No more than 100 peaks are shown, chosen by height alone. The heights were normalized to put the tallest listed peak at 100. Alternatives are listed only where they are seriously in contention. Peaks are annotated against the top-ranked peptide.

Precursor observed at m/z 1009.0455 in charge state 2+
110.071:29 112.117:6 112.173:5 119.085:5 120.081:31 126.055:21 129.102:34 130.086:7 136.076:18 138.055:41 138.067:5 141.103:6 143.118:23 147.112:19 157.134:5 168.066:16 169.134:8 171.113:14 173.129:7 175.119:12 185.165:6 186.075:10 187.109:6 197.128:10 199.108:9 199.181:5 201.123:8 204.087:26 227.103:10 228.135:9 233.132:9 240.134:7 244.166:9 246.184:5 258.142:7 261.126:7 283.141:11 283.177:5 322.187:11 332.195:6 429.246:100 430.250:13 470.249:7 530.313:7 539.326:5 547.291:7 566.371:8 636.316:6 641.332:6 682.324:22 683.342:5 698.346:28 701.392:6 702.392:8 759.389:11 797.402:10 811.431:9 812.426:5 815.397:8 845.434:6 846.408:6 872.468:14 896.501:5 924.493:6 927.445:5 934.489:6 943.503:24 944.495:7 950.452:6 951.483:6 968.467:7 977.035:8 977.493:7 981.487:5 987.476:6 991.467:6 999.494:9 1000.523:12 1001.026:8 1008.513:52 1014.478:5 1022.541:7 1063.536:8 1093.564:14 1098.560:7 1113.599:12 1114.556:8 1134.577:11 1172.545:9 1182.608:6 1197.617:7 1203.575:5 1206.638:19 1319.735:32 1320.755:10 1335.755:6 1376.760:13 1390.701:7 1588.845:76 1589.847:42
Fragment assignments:
| m/z | ion |
|---|---|
| 147.112 | y1 +K |
| 332.195 | y3 +GQ |
| 429.246 | y4 +P |
| 641.332 | y6 +PD |
| 698.346 | y7 +G |
| 811.431 | y8 +L |
| 1335.755 | y14 |
| 470.249 | b5 |
| 682.324 | b7 +PD |
| 951.483 | b10 +GVL |
| 1022.541 | b11 +A |
| 1093.564 | b12 +A |
| 547.291 | b12^2+ |
| 1206.638 | b13 +L |
| 1319.735 | b14 +L |
| 1376.760 | b15 +G |
| 1588.845 | b17 +PD |
| 129.102 | y1-18 |
| 130.086 | y1-17 |
| 258.142 | y2-17 |
| 934.489 | b10-17 |
| 1000.523 | parent-17^2+ |
| 283.141 | PGQ internal |
| 430.250 | y4 iso1 |
| 1001.026 | parent-17^2+ iso1 |
| 1589.847 | b17 iso1 |
Peptide: RGGAQPDGVLAALLGPDPGQK
Certainty: 99%
Chemical formula: C87H145N27O28; Intensity explained: 41%; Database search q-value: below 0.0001; Protein match: Collagen alpha-1(XXVI) chain (COL26A1, Q96A83); Residues: 412-432; Protein's organism: Homo sapiens; Order not shown by the fragments: R1-Q5, P6-D7, G8-L10, P16-D17, G19-Q20

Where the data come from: Species sampled: Homo sapiens. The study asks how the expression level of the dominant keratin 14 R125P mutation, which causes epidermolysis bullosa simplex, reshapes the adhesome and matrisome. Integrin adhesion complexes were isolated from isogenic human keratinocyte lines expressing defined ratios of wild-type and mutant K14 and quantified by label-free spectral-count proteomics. Conditions of this sample: material: integrin adhesion complexes from keratinocytes; time: 72 h culture; extract: DTBP-crosslinked integrin adhesion complex isolation, in-gel trypsin digestion. Peptides were produced with trypsin as the protease. Instrument: Q Exactive HF.